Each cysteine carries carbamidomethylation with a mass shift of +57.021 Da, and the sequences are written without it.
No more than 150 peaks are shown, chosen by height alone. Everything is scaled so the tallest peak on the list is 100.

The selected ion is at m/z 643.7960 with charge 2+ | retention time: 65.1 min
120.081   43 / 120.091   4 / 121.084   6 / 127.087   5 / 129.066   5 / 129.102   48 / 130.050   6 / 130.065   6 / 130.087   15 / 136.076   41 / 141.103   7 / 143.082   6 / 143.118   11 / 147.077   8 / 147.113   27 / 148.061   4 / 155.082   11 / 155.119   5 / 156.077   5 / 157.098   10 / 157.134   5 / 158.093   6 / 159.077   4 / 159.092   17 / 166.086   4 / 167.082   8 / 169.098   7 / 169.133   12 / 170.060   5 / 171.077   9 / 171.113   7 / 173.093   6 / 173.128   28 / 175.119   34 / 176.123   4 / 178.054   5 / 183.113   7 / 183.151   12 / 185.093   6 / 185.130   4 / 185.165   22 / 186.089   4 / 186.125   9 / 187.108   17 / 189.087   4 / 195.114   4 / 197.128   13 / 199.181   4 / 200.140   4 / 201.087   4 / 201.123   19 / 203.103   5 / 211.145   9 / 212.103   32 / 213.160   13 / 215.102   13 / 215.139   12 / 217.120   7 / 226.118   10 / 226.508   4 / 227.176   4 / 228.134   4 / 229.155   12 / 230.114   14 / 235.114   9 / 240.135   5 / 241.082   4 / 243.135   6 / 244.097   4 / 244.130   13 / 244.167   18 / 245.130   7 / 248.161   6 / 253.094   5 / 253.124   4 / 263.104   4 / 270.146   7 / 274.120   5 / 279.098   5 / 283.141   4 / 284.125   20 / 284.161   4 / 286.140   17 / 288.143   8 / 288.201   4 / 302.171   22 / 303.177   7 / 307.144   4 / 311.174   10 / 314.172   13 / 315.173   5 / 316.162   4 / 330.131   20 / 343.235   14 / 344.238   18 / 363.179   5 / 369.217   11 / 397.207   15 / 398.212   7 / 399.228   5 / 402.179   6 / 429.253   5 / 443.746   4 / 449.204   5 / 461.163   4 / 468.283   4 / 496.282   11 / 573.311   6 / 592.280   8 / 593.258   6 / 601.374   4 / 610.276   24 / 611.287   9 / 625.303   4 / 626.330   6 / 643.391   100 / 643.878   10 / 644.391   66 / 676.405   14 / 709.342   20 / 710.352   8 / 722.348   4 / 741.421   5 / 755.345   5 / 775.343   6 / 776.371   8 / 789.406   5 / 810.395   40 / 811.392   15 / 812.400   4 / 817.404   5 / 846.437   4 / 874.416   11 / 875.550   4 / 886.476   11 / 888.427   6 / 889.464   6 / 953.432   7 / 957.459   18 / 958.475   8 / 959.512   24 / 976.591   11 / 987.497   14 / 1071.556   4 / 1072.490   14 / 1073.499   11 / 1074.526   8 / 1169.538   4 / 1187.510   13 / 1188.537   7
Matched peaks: 175.119: y1 +R; 610.276: y4 +CFQ; 709.342: y5 +V; 810.395: y6 +T; 957.459: y7 +F; 1072.490: y8 +D; 1187.510: y9 +D; 215.102: b2 +VD; 330.131: b3 +D; 158.093: y1-NH3; 593.258: y4-NH3; 187.108: a2; 120.081: immonium F; 121.084: immonium F iso1; 176.123: y1 iso1; 710.352: y5 iso1; 811.392: y6 iso1; 812.400: y6 iso2; 1073.499: y8 iso1
Call: VDDFTVCFQR
ID confidence: 0.99
Modifications: only the fixed ones; Calculated monoisotopic mass: 1285.5761 Da; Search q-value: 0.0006; Measured neutral mass: 1285.577 Da

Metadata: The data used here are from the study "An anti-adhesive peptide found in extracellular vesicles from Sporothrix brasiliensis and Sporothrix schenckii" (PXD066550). Sample origin: Sporothrix sp. Digestion of the proteins employed trypsin. Fragment spectra were generated by HCD and measured on Orbitrap Exploris 480.